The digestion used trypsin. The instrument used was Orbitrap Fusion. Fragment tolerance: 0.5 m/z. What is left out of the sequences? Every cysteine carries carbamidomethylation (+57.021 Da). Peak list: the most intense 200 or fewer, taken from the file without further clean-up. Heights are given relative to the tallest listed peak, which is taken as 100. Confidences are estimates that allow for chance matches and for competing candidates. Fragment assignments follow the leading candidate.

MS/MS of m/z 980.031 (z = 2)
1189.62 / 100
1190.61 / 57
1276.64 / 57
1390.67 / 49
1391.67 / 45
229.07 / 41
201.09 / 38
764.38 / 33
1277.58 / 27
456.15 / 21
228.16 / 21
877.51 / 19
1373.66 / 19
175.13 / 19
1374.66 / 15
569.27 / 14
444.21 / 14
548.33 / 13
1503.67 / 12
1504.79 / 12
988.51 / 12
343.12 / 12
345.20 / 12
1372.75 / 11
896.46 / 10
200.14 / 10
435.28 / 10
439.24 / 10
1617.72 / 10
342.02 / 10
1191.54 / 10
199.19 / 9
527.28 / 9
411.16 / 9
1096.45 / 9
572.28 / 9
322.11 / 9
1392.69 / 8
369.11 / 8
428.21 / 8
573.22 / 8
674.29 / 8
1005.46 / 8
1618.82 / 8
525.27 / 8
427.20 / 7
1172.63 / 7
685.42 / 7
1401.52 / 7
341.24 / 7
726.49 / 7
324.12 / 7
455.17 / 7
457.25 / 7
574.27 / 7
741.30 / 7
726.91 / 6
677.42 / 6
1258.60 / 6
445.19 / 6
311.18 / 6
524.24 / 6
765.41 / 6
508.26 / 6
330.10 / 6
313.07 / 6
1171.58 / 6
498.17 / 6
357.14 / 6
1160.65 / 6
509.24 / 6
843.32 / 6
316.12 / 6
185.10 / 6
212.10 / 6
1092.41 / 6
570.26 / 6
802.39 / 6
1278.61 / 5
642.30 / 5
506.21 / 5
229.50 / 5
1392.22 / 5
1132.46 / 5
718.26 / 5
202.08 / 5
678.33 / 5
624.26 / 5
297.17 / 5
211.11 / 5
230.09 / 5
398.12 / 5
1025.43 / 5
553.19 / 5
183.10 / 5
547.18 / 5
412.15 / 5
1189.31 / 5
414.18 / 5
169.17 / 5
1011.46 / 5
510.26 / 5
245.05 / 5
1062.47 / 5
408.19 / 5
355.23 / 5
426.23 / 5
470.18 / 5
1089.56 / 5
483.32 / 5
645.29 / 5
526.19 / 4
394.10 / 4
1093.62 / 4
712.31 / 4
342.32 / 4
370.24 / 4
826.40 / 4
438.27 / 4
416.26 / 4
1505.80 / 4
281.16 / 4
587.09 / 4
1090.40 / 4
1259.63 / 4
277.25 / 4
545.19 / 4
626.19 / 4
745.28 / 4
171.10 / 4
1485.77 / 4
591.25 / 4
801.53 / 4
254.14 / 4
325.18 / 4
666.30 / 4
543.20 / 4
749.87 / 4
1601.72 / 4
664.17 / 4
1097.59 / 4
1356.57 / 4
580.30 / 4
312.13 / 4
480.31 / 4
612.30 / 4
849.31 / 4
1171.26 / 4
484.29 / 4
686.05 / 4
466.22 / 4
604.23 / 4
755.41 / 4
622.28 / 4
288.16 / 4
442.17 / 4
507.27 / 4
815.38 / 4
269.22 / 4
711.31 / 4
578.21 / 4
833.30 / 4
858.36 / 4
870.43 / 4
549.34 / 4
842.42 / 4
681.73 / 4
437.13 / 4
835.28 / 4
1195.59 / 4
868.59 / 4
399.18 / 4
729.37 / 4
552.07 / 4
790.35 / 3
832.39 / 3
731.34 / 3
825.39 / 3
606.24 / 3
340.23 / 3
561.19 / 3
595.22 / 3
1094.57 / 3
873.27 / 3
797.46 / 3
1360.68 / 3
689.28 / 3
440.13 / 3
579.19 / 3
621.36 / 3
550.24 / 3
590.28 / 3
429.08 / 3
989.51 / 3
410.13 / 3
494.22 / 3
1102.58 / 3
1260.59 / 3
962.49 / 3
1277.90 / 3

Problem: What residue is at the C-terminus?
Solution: Arginine, R.

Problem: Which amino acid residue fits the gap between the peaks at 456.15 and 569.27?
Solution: Measured gap 113.12 versus residue mass 113.08: a match to leucine or isoleucine (L/I).

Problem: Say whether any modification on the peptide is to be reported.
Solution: No, there is none to report.

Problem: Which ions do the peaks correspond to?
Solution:
mz,ion
175.13,y1
322.11,y2
435.28,y3
548.33,y4
677.42,y5
764.38,y6
877.51,y7
1189.62,y10
1276.64,y11
1390.67,y12
1503.67,y13
1617.72,y14
229.07,b2
342.02,b3
456.15,b4
569.27,b5
1195.59,b11
988.51,y8-NH3
1171.58,y10-H2O
1172.63,y10-NH3
1258.60,y11-H2O
1372.75,y12-H2O
1373.66,y12-NH3
1485.77,y13-H2O
211.11,b2-H2O
324.12,b3-H2O
438.27,b4-H2O
439.24,b4-NH3
666.30,b6-NH3
201.09,a2
428.21,a4
440.13,b4-NH3 iso1
457.25,b4 iso1
549.34,y4 iso1
570.26,b5 iso1
765.41,y6 iso1
989.51,y8-NH3 iso1
1190.61,y10 iso1
1277.58,y11 iso1
1374.66,y12-NH3 iso1
1391.67,y12 iso1
1504.79,y13 iso1
1618.82,y14 iso1

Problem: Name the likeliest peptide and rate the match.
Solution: DLLNLNSPSQLSELLFR (near certain, 99%)